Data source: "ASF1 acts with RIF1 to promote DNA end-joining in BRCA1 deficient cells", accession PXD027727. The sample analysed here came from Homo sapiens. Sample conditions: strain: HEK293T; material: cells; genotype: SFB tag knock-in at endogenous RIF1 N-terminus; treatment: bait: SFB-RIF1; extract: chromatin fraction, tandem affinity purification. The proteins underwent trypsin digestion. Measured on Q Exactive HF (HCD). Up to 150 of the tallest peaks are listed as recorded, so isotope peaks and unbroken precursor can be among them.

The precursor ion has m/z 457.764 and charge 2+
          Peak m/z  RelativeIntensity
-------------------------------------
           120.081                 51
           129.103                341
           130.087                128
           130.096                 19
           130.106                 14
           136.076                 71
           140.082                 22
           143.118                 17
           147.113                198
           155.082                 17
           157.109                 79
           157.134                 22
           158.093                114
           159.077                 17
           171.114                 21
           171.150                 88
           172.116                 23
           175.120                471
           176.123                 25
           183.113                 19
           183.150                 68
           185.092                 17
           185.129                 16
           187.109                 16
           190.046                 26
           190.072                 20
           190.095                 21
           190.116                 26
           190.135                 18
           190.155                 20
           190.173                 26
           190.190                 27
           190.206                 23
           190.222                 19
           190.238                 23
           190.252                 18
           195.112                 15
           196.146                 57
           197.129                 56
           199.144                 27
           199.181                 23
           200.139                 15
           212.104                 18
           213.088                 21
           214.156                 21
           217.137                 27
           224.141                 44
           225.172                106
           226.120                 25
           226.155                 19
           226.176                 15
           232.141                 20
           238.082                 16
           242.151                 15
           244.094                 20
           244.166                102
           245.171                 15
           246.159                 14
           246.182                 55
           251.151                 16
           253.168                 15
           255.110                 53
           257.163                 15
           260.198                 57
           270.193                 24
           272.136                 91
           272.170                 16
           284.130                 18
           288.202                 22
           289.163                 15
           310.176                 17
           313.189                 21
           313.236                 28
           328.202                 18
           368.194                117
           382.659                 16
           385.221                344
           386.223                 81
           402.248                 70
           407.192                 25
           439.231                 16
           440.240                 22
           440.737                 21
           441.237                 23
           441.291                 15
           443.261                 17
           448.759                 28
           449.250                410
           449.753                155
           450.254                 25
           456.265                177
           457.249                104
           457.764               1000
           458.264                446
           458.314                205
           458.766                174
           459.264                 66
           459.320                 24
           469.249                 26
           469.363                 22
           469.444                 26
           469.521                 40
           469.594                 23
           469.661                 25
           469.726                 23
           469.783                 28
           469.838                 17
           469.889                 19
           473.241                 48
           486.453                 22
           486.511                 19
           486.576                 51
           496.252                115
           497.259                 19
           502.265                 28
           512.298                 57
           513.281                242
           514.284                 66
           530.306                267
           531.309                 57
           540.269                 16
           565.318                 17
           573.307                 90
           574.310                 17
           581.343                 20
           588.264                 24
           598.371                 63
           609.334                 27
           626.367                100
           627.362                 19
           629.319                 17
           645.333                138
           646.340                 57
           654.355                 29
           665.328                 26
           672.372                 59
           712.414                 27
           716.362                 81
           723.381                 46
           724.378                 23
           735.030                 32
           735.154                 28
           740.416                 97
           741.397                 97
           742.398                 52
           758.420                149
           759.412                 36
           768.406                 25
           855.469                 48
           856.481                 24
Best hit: RIDQLNR
Confidence: fairly confident, 90%
Formula: C37H67N15O12 | Monoisotopic mass: 913.5094 Da | Bond coverage: 6 of 6
Fragment matches: precursor++ = 457.764; y1 = 175.120; precursor++ M+1 = 458.264; precursor-NH3++ = 449.250; b3 = 385.221; y4 = 530.306; b4 = 513.281; precursor++ M+2 = 458.766; precursor-NH3++ M+1 = 449.753; y6 = 758.420; y5 = 645.333; b3-NH3 = 368.194; b4-NH3 = 496.252; y1-NH3 = 158.093; b5 = 626.367; y6-NH3 = 741.397; y2-NH3 = 272.136; b3 M+1 = 386.223; y1-H2O = 157.109; y3 = 402.248; b4 M+1 = 514.284; precursor++ M+3 = 459.264; a5 = 598.371; y5 M+1 = 646.340; y4-H2O = 512.298; y4 M+1 = 531.309; y6-NH3 M+1 = 742.398; b6-NH3 = 723.381; precursor-H2O++ = 448.759; b5-NH3 = 609.334; precursor-NH3++ M+2 = 450.254; y1 M+1 = 176.123; b2 = 270.193; b6-NH3 M+1 = 724.378; internal QL-CO = 214.156; internal DQ = 244.094; b4-NH3 M+1 = 497.259; y2 = 289.163; internal QL = 242.151; b2-NH3 = 253.168